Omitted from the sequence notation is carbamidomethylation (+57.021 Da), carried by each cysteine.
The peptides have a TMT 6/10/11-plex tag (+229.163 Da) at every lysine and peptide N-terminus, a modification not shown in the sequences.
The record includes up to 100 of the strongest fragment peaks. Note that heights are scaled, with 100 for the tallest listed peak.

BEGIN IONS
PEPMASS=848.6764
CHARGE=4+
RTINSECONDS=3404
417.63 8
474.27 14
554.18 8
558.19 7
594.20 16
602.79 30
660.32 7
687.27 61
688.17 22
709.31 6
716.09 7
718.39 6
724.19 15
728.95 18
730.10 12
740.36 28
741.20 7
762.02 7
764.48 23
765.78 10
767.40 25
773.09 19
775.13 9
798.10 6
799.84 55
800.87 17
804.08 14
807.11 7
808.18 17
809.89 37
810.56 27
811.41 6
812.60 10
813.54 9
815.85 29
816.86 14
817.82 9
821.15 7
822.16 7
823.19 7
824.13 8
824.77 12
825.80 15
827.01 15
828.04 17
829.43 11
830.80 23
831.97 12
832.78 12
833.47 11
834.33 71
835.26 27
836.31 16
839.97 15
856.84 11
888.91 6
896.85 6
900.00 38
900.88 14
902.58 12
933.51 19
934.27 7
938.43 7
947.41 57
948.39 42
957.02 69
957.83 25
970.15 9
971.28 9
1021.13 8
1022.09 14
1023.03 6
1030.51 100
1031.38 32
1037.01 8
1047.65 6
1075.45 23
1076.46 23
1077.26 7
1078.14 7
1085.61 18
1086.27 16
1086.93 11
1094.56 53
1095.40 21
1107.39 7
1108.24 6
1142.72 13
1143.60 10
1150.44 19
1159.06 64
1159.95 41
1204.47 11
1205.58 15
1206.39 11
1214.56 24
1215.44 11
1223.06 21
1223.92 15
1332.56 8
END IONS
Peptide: TNLEFLQEQFNSIAAHVLHCTDSGFGAR [very strong]
Mods: only the fixed ones
Theoretical neutral mass: 3390.6618 Da
Explained intensity: 46%
Cleavages seen: 19 of 27
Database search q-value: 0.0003
Protein: Large proline-rich protein BAG6 (BAG6, P46379)
Organism: Homo sapiens
Residues the ladder does not order: T1-L3, C20-T21, S23-R28
Annotation:
mz,ion
554.18,y10^2+
558.19,b3
594.20,y6
660.32,y12^2+
687.27,b4
688.17,b4 isotope
709.31,y7
728.95,y13^2+
764.48,y14^2+
799.84,y15^2+
834.33,b5
835.26,b5 isotope
856.84,y16^2+
900.00,y17^2+
947.41,b6
948.39,b6 isotope
957.02,y18^2+
970.15,y9
1030.51,y19^2+
1037.01,b16^2+
1075.45,b7
1086.93,b17^2+
1094.56,y20^2+
1107.39,y10
1108.24,y10 isotope
1159.06,y21^2+
1204.47,b8
1223.06,y22^2+
1332.56,b9

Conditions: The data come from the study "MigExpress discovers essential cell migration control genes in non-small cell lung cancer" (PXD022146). Organism: Homo sapiens. Recorded for this sample: material: cultured cells (cell lysate); medium: RPMI with 10% FBS. The digestion used trypsin. Spectra were acquired by CID fragmentation; the instrument was Orbitrap Fusion Lumos. Fragments were measured at unit resolution, so match them within 0.5 m/z.